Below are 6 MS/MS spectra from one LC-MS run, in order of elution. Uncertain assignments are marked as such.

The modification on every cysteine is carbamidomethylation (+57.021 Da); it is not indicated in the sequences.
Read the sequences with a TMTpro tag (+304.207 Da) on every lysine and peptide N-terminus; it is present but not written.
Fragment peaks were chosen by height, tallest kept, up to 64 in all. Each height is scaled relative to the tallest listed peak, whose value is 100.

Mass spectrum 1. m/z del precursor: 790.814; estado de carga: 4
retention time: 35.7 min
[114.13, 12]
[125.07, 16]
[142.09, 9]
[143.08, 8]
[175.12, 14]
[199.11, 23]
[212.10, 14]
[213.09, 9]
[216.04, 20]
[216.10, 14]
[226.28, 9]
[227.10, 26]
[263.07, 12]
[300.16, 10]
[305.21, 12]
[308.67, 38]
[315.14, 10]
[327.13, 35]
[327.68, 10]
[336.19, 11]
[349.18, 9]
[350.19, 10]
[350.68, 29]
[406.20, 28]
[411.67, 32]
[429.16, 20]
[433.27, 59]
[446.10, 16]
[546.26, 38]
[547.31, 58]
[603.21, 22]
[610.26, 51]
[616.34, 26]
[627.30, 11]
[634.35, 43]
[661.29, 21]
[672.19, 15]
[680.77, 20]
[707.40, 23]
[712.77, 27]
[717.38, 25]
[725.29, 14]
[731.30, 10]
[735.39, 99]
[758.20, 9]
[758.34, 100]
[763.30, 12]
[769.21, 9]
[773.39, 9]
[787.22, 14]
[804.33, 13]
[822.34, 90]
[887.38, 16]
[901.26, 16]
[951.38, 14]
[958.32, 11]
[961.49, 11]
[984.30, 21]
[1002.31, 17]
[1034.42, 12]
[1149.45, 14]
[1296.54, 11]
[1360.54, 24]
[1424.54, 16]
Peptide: QNSTPESDY(ph)DNTPNDM(ox)EPDGM(ox)GSSR 70%; alternatively QNSTPES(ph)DYDNTPNDM(ox)EPDGM(ox)GSSR 20%; alternatively QNSTPESDYDNT(ph)PNDM(ox)EPDGM(ox)GSSR 10%
The peaks do not settle the modification site.
Fragment matches (best match):
[114.13, 12] <?>
[125.07, 16] <?>
[142.09, 9] <?>
[143.08, 8] <?>
[175.12, 14] <y1>
[199.11, 23] <internal TP>
[212.10, 14] <internal PN>
[213.09, 9] <internal PD>
[216.04, 20] <immonium Y(ph)>
[216.10, 14] <internal NT>
[226.28, 9] <?>
[227.10, 26] <internal PE>
[263.07, 12] <internal DM(ox)>
[300.16, 10] <?>
[305.21, 12] <whole tag>
[308.67, 38] <?>
[315.14, 10] <?>
[327.13, 35] <internal PND>
[327.68, 10] <?>
[336.19, 11] <?>
[349.18, 9] <y3>
[350.19, 10] <?>
[350.68, 29] <?>
[406.20, 28] <y4>
[411.67, 32] <y8++>
[429.16, 20] <internal PESD>
[433.27, 59] <b1>
[446.10, 16] <internal SDY(ph)>
[546.26, 38] <y6-CH4SO>
[547.31, 58] <b2>
[603.21, 22] <internal PNDM(ox)E>
[610.26, 51] <y6>
[616.34, 26] <b3-H2O>
[627.30, 11] <?>
[634.35, 43] <b3>
[661.29, 21] <y7-CH4SO>
[672.19, 15] <internal PESDY(ph)>
[680.77, 20] <y13-CH4SO++>
[707.40, 23] <a4>
[712.77, 27] <y13++>
[717.38, 25] <b4-H2O>
[725.29, 14] <y7>
[731.30, 10] <y14-CH4SO++>
[735.39, 99] <b4>
[758.20, 9] <?>
[758.34, 100] <y8-CH4SO>
[763.30, 12] <y14++>
[769.21, 9] <?>
[773.39, 9] <?>
[787.22, 14] <internal PESDY(ph)D>
[804.33, 13] <y8-H2O>
[822.34, 90] <y8>
[887.38, 16] <y9-CH4SO>
[901.26, 16] <?>
[951.38, 14] <y9>
[958.32, 11] <?>
[961.49, 11] <b6>
[984.30, 21] <?>
[1002.31, 17] <?>
[1034.42, 12] <y10-CH4SO>
[1149.45, 14] <y11-CH4SO>
[1296.54, 11] <?>
[1360.54, 24] <y13-CH4SO>
[1424.54, 16] <y13>

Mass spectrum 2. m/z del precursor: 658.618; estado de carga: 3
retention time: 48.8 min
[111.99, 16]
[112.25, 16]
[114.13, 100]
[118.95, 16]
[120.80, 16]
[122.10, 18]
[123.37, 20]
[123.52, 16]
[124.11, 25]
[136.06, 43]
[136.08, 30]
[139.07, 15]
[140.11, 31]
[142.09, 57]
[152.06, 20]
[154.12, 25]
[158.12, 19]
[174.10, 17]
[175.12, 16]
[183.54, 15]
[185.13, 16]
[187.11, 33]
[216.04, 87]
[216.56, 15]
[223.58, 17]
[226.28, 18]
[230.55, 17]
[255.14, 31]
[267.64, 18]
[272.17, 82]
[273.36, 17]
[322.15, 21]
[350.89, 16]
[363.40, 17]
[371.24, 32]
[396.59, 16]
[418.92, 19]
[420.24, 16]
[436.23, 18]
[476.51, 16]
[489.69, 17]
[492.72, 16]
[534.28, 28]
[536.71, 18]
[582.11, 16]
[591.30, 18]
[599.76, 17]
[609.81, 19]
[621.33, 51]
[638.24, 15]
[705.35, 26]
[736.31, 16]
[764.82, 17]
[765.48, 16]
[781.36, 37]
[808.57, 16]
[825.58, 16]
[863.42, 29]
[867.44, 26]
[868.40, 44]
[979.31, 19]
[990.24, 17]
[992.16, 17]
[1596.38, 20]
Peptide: DNGNGTY(ph)SCSYVPR 95%
Fragment matches:
[111.99, 16] <?>
[112.25, 16] <?>
[114.13, 100] <?>
[118.95, 16] <?>
[120.80, 16] <?>
[122.10, 18] <?>
[123.37, 20] <?>
[123.52, 16] <?>
[124.11, 25] <?>
[136.06, 43] <?>
[136.08, 30] <immonium Y>
[139.07, 15] <?>
[140.11, 31] <?>
[142.09, 57] <?>
[152.06, 20] <?>
[154.12, 25] <?>
[158.12, 19] <?>
[174.10, 17] <?>
[175.12, 16] <y1>
[183.54, 15] <?>
[185.13, 16] <?>
[187.11, 33] <?>
[216.04, 87] <immonium Y(ph)>
[216.56, 15] <?>
[223.58, 17] <?>
[226.28, 18] <?>
[230.55, 17] <?>
[255.14, 31] <y2-NH3>
[267.64, 18] <?>
[272.17, 82] <y2>
[273.36, 17] <?>
[322.15, 21] <?>
[350.89, 16] <?>
[363.40, 17] <?>
[371.24, 32] <y3>
[396.59, 16] <?>
[418.92, 19] <?>
[420.24, 16] <b1>
[436.23, 18] <?>
[476.51, 16] <?>
[489.69, 17] <?>
[492.72, 16] <?>
[534.28, 28] <b2>
[536.71, 18] <?>
[582.11, 16] <?>
[591.30, 18] <b3>
[599.76, 17] <?>
[609.81, 19] <?>
[621.33, 51] <y5>
[638.24, 15] <?>
[705.35, 26] <b4>
[736.31, 16] <?>
[764.82, 17] <?>
[765.48, 16] <?>
[781.36, 37] <y6>
[808.57, 16] <?>
[825.58, 16] <?>
[863.42, 29] <b6>
[867.44, 26] <?>
[868.40, 44] <y7>
[979.31, 19] <?>
[990.24, 17] <?>
[992.16, 17] <?>
[1596.38, 20] <?>

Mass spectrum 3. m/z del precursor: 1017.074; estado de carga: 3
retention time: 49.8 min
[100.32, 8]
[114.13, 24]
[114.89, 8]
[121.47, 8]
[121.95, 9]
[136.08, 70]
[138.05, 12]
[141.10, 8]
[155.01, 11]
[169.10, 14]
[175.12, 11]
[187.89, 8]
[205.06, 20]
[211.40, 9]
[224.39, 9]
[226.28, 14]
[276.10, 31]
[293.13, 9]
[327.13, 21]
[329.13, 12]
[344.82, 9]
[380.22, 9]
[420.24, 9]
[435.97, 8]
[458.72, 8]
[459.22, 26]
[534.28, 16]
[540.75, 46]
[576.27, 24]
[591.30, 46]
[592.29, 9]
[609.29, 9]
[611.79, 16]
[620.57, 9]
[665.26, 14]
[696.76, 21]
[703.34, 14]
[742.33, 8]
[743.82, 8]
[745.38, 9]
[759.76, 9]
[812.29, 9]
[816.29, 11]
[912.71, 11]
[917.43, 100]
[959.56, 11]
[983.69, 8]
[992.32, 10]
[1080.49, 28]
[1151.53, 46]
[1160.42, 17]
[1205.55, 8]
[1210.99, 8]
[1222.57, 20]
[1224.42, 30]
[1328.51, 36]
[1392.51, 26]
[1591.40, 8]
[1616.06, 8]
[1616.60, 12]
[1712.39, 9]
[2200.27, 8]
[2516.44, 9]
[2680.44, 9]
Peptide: DGGGPGGDYAAM(ox)GACPASEQGY(ph)EEM(ox)R 90%
Fragment matches:
[100.32, 8] <?>
[114.13, 24] <?>
[114.89, 8] <?>
[121.47, 8] <?>
[121.95, 9] <?>
[136.08, 70] <immonium Y>
[138.05, 12] <?>
[141.10, 8] <internal PA-CO>
[155.01, 11] <?>
[169.10, 14] <internal PA>
[175.12, 11] <y1>
[187.89, 8] <?>
[205.06, 20] <internal M(ox)G>
[211.40, 9] <?>
[224.39, 9] <?>
[226.28, 14] <?>
[276.10, 31] <internal AM(ox)G>
[293.13, 9] <?>
[327.13, 21] <internal PGGD>
[329.13, 12] <internal ACP>
[344.82, 9] <?>
[380.22, 9] <?>
[420.24, 9] <b1>
[435.97, 8] <?>
[458.72, 8] <?>
[459.22, 26] <?>
[534.28, 16] <b3>
[540.75, 46] <?>
[576.27, 24] <?>
[591.30, 46] <b4>
[592.29, 9] <?>
[609.29, 9] <?>
[611.79, 16] <?>
[620.57, 9] <?>
[665.26, 14] <?>
[696.76, 21] <y11++>
[703.34, 14] <?>
[742.33, 8] <?>
[743.82, 8] <?>
[745.38, 9] <b6>
[759.76, 9] <?>
[812.29, 9] <y13++>
[816.29, 11] <y6-CH4SO>
[912.71, 11] <?>
[917.43, 100] <b8>
[959.56, 11] <?>
[983.69, 8] <?>
[992.32, 10] <?>
[1080.49, 28] <b9>
[1151.53, 46] <b10>
[1160.42, 17] <y9-CH4SO>
[1205.55, 8] <?>
[1210.99, 8] <?>
[1222.57, 20] <b11>
[1224.42, 30] <y9>
[1328.51, 36] <y11-CH4SO>
[1392.51, 26] <y11>
[1591.40, 8] <?>
[1616.06, 8] <?>
[1616.60, 12] <y14-CH4SO>
[1712.39, 9] <?>
[2200.27, 8] <?>
[2516.44, 9] <?>
[2680.44, 9] <?>

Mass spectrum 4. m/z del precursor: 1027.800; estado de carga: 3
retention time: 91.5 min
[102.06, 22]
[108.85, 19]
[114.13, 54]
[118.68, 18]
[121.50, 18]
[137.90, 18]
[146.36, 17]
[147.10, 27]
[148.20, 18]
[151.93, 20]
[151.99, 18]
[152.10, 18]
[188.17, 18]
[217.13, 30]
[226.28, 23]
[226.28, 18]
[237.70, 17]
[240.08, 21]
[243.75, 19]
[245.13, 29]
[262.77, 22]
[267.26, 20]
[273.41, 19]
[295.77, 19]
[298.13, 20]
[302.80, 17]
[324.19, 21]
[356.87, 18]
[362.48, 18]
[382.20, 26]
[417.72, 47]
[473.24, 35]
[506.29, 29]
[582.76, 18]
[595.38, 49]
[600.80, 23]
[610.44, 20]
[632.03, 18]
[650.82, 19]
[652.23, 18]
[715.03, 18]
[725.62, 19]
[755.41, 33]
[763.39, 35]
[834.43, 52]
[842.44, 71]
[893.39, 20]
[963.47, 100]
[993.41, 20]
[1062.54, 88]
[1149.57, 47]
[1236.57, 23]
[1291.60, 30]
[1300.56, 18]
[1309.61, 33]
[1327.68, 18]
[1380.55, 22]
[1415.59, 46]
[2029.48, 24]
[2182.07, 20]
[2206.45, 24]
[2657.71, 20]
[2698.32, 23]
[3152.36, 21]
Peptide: NSQEAEVSCPFIDNTY(ph)SCSGK 99%
Fragment matches:
[102.06, 22] <immonium E>
[108.85, 19] <?>
[114.13, 54] <?>
[118.68, 18] <?>
[121.50, 18] <?>
[137.90, 18] <?>
[146.36, 17] <?>
[147.10, 27] <?>
[148.20, 18] <?>
[151.93, 20] <?>
[151.99, 18] <?>
[152.10, 18] <?>
[188.17, 18] <?>
[217.13, 30] <?>
[226.28, 23] <?>
[226.28, 18] <?>
[237.70, 17] <?>
[240.08, 21] <?>
[243.75, 19] <?>
[245.13, 29] <?>
[262.77, 22] <?>
[267.26, 20] <?>
[273.41, 19] <?>
[295.77, 19] <?>
[298.13, 20] <?>
[302.80, 17] <?>
[324.19, 21] <?>
[356.87, 18] <?>
[362.48, 18] <?>
[382.20, 26] <?>
[417.72, 47] <?>
[473.24, 35] <internal PFID>
[506.29, 29] <b2>
[582.76, 18] <?>
[595.38, 49] <y3>
[600.80, 23] <?>
[610.44, 20] <?>
[632.03, 18] <?>
[650.82, 19] <?>
[652.23, 18] <?>
[715.03, 18] <?>
[725.62, 19] <?>
[755.41, 33] <y4>
[763.39, 35] <b4>
[834.43, 52] <b5>
[842.44, 71] <y5>
[893.39, 20] <?>
[963.47, 100] <b6>
[993.41, 20] <?>
[1062.54, 88] <b7>
[1149.57, 47] <b8>
[1236.57, 23] <?>
[1291.60, 30] <b9-H2O>
[1300.56, 18] <y8>
[1309.61, 33] <b9>
[1327.68, 18] <?>
[1380.55, 22] <?>
[1415.59, 46] <y9>
[2029.48, 24] <?>
[2182.07, 20] <?>
[2206.45, 24] <?>
[2657.71, 20] <?>
[2698.32, 23] <?>
[3152.36, 21] <?>

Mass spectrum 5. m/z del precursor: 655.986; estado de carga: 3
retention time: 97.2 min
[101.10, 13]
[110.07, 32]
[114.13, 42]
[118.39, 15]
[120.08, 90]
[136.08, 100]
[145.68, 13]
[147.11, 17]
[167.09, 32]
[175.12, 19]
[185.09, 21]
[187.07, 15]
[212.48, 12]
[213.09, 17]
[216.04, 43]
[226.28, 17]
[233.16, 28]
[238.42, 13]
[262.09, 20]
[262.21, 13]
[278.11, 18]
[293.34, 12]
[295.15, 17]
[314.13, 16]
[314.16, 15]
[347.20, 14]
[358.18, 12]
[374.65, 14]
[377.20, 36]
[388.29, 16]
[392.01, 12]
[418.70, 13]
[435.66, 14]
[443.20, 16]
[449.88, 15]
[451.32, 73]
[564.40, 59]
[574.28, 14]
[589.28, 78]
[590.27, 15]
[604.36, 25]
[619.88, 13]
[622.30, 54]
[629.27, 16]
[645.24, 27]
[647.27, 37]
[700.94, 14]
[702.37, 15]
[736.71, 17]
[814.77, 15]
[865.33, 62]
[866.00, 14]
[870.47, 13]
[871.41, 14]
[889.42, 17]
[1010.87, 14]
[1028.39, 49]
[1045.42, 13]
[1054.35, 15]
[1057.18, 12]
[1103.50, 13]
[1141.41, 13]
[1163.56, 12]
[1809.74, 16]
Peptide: DSDY(ph)YNM(ox)LLK 90%
Fragment matches:
[101.10, 13] <?>
[110.07, 32] <?>
[114.13, 42] <?>
[118.39, 15] <?>
[120.08, 90] <?>
[136.08, 100] <immonium Y>
[145.68, 13] <?>
[147.11, 17] <?>
[167.09, 32] <?>
[175.12, 19] <?>
[185.09, 21] <?>
[187.07, 15] <?>
[212.48, 12] <?>
[213.09, 17] <?>
[216.04, 43] <immonium Y(ph)>
[226.28, 17] <?>
[233.16, 28] <?>
[238.42, 13] <?>
[262.09, 20] <?>
[262.21, 13] <?>
[278.11, 18] <?>
[293.34, 12] <?>
[295.15, 17] <?>
[314.13, 16] <?>
[314.16, 15] <?>
[347.20, 14] <?>
[358.18, 12] <?>
[374.65, 14] <?>
[377.20, 36] <?>
[388.29, 16] <?>
[392.01, 12] <?>
[418.70, 13] <?>
[435.66, 14] <?>
[443.20, 16] <?>
[449.88, 15] <?>
[451.32, 73] <y1>
[564.40, 59] <y2>
[574.28, 14] <?>
[589.28, 78] <?>
[590.27, 15] <?>
[604.36, 25] <?>
[619.88, 13] <?>
[622.30, 54] <b3>
[629.27, 16] <?>
[645.24, 27] <?>
[647.27, 37] <?>
[700.94, 14] <?>
[702.37, 15] <?>
[736.71, 17] <?>
[814.77, 15] <?>
[865.33, 62] <b4>
[866.00, 14] <?>
[870.47, 13] <?>
[871.41, 14] <?>
[889.42, 17] <?>
[1010.87, 14] <?>
[1028.39, 49] <b5>
[1045.42, 13] <?>
[1054.35, 15] <?>
[1057.18, 12] <?>
[1103.50, 13] <?>
[1141.41, 13] <?>
[1163.56, 12] <?>
[1809.74, 16] <?>

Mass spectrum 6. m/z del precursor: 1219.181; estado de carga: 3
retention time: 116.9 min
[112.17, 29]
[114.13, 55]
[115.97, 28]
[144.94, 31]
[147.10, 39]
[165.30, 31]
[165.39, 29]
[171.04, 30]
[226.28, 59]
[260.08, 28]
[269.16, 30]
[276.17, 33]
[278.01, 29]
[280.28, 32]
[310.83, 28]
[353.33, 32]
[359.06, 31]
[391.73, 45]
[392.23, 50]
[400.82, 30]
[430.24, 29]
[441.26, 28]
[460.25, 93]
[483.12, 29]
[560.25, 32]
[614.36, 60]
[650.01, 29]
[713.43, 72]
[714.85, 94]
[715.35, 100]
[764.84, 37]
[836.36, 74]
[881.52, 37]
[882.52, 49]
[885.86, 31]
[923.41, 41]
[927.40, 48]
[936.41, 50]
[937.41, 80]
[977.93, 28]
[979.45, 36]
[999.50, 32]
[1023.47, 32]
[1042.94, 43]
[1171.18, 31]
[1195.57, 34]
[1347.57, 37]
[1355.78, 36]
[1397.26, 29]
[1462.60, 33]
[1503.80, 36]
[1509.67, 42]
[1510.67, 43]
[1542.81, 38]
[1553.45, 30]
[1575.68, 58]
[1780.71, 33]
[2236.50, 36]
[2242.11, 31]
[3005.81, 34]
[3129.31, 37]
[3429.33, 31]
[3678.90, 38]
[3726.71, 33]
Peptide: THAVS(ph)VSETDDY(ph)AEIIDEEDTYTM(ox)PSTR 85%
Fragment matches:
[112.17, 29] <?>
[114.13, 55] <?>
[115.97, 28] <?>
[144.94, 31] <?>
[147.10, 39] <?>
[165.30, 31] <?>
[165.39, 29] <?>
[171.04, 30] <?>
[226.28, 59] <?>
[260.08, 28] <?>
[269.16, 30] <?>
[276.17, 33] <y2>
[278.01, 29] <?>
[280.28, 32] <?>
[310.83, 28] <?>
[353.33, 32] <?>
[359.06, 31] <?>
[391.73, 45] <b5-H3PO4++>
[392.23, 50] <?>
[400.82, 30] <?>
[430.24, 29] <?>
[441.26, 28] <b6-H3PO4++>
[460.25, 93] <y4>
[483.12, 29] <?>
[560.25, 32] <?>
[614.36, 60] <b3>
[650.01, 29] <?>
[713.43, 72] <b4>
[714.85, 94] <b11-H3PO4++>
[715.35, 100] <b11-H3PO4++ isotope>
[764.84, 37] <?>
[836.36, 74] <b12-H3PO4++>
[881.52, 37] <b6-H3PO4>
[882.52, 49] <?>
[885.86, 31] <?>
[923.41, 41] <?>
[927.40, 48] <?>
[936.41, 50] <b14-H3PO4++>
[937.41, 80] <?>
[977.93, 28] <?>
[979.45, 36] <?>
[999.50, 32] <?>
[1023.47, 32] <y9-CH4SO>
[1042.94, 43] <?>
[1171.18, 31] <?>
[1195.57, 34] <b8>
[1347.57, 37] <?>
[1355.78, 36] <?>
[1397.26, 29] <?>
[1462.60, 33] <?>
[1503.80, 36] <?>
[1509.67, 42] <y13-CH4SO>
[1510.67, 43] <y13-CH4SO isotope>
[1542.81, 38] <?>
[1553.45, 30] <?>
[1575.68, 58] <?>
[1780.71, 33] <?>
[2236.50, 36] <?>
[2242.11, 31] <?>
[3005.81, 34] <?>
[3129.31, 37] <?>
[3429.33, 31] <?>
[3678.90, 38] <?>
[3726.71, 33] <?>

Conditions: This sample is of Homo sapiens origin. Urea lysis, reduction/alkylation, trypsin digestion, C18 desalting, TMTpro labelling and pooling, anti-phosphotyrosine (4G10, PT-66) immunoprecipitation plus Fe-NTA enrichment; 140-min C18 nanoLC gradient, DDA on Orbitrap Exploris 480. Sample details: material: cultured cancer cells; medium: RPMI-1640 with 10% FBS; extract: phosphotyrosine peptide immunoprecipitation then Fe-NTA enrichment. Proteolytic enzyme: trypsin. Spectra from Orbitrap Exploris 480, fragmentation method HCD.